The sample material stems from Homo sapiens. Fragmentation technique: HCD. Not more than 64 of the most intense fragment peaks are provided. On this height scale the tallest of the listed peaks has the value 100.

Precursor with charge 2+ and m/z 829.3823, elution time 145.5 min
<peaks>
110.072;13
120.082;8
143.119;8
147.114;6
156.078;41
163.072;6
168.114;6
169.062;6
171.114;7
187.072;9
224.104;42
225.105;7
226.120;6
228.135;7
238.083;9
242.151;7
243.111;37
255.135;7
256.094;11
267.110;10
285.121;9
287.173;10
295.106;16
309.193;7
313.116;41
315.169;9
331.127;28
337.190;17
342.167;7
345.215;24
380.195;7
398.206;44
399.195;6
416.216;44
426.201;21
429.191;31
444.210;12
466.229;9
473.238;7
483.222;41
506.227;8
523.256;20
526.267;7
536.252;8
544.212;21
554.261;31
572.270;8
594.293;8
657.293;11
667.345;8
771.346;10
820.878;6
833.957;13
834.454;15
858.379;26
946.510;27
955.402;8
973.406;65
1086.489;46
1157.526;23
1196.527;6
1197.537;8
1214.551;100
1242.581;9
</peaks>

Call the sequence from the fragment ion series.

In neutral form, the 2+ precursor at m/z 829.3823 has a mass of 1656.750 Da.

y ladder as read from the C-terminus, with water plus a proton (19.018) as the base:
y1 156.078: +137.060 = H
y2 243.111: +87.033 = S
y3 429.191: +186.080 = W
y4 544.212: +115.021 = D
y6 771.346: +227.134 = maybe A + R, or L/I + N, or Q + V; order not shown
y7 858.379: +87.033 = S
y8 973.406: +115.027 = D
y9 1086.489: +113.083 = L/I
y10 1157.526: +71.037 = A
y11 1214.551: +57.025 = G
The gap from the last y ion to the whole peptide (MH+) is 443.21, which corresponds to a gap that this step does not resolve

b-ion ladder, read starting at the N-terminus, from a single proton (1.007):
b ion 187.072: +186.065 = maybe W, or A + D, or E + G; order not shown
b ion 331.127: +144.055 = maybe G + S; order not shown
b ion 444.210: +113.083 = L/I
b ion 572.270: +128.060 = maybe Q, or A + G; order not shown

Reading, N- to C-terminus: [186.065][144.055]LGALDS[227.134]DWSH (unresolved stretches are given as masses). I and L are not distinguished.

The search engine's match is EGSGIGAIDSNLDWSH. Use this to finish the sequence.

186.065: EG, 186.064 by calculation
144.055: SG, 144.053 by calculation
227.134: NL, 227.127 by calculation
The peptide's calculated mass is 1656.738 Da.

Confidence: 99%
Peak labels:
110.072,H immonium
143.119,internal GI-CO
156.078,y1
169.062,b2-H2O
171.114,internal GI
187.072,b2
228.135,internal NL
242.151,internal IGA
243.111,y2
256.094,b3-H2O
313.116,b4-H2O
315.169,internal SNL
331.127,b4
416.216,a5
426.201,b5-H2O
429.191,y3
444.210,b5
483.222,b6-H2O
544.212,y4
554.261,b7-H2O
572.270,b7
667.345,b8-H2O
771.346,y6
858.379,y7
955.402,y8-H2O
973.406,y8
1086.489,y9
1157.526,y10
1196.527,y11-H2O
1197.537,y11-H2O 13C
1214.551,y11